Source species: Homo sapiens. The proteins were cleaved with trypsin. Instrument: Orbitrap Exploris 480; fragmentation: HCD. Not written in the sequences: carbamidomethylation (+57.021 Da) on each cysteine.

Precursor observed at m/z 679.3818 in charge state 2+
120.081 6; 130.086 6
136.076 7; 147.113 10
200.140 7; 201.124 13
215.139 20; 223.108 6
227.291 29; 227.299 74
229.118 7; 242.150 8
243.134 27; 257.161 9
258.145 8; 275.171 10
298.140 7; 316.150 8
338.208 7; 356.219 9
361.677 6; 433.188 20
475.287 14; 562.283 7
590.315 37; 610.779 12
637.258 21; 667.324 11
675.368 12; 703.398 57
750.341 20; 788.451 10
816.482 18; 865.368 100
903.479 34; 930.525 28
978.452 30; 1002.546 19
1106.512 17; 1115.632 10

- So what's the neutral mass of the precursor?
  It is 1356.749 Da, since (m/z − 1.00728) × 2 gives that value.

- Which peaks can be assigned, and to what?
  [(130.086, "y1-NH3"), (147.113, "y1"), (200.140, "y2-H2O"), (201.124, "y2-NH3"), (215.139, "a2"), (243.134, "b2"), (338.208, "b3-H2O"), (356.219, "b3"), (562.283, "y6"), (675.368, "y7"), (788.451, "y8"), (903.479, "y9"), (1002.546, "y10"), (1115.632, "y11")]

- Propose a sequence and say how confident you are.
  ELLVDLIDASAAK
Certainty: 99%
Further peaks fit a co-eluting peptide: SYRDDIDLQNLIDSLQK [z=3] - y2 275.171, y4 475.287, y5 590.315, b5 637.258, y6 703.398, b6 750.341, y7 816.482, b7 865.368, y8 930.525, b8 978.452, b9 1106.512